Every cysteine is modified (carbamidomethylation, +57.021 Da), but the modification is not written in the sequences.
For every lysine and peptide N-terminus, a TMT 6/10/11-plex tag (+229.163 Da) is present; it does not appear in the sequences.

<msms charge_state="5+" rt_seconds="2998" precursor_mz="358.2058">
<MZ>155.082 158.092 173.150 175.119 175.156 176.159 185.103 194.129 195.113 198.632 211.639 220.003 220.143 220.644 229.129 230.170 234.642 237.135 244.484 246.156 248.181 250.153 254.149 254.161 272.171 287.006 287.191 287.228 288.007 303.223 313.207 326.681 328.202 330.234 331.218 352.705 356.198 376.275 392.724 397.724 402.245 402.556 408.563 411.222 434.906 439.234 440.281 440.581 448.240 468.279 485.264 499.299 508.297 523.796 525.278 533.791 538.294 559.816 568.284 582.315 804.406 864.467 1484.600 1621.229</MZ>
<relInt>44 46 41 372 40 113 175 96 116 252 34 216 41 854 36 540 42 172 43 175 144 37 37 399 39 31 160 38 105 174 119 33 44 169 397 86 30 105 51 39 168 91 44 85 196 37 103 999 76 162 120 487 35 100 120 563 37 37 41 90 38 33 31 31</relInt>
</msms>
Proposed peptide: THPRPGQERPGVAR
Certainty: 0.99
Alternative assignments: -
Calculated monoisotopic mass: 1785.9913 Da; Error: +0.7 ppm; Matched intensity: 57%
Fragment assignments: 155.08 [int(PG)], 158.09 [y(1)-NH3], 175.12 [y(1)], 229.13 [y(2)-NH3], 230.17 [cleaved tag], 234.64 [b(2)^2+], 246.16 [y(2)], 250.15 [y(5)^2+], 254.15 [int(PGV)], 254.16 [int(PR)], 303.22 [a(1)], 328.20 [y(6)^2+], 331.22 [b(1)], 352.71 [b(4)-NH3^2+], 356.20 [y(10)^3+], 392.72 [y(7)^2+], 402.25 [y(4)], 440.28 [a(2)], 440.58 [y(12)^3+], 448.24 [y(8)-NH3^2+], 468.28 [b(2)], 485.26 [y(9)^2+], 499.30 [y(5)], 525.28 [y(10)-NH3^2+], 533.79 [y(10)^2+], 538.29 [b(13)^3+], 568.28 [int(PGQER)]

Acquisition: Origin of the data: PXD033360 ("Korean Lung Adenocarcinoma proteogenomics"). The sample under study is from Homo sapiens. Conditions of this sample: material: lung tissue; clinical group: never-smoker lung adenocarcinoma without EGFR or ALK alteration; extract: tryptic peptides, high-pH reversed-phase fraction, global proteome; fraction: 4. Protease for the digest: trypsin. Mass spectrometer Q Exactive, fragmentation HCD.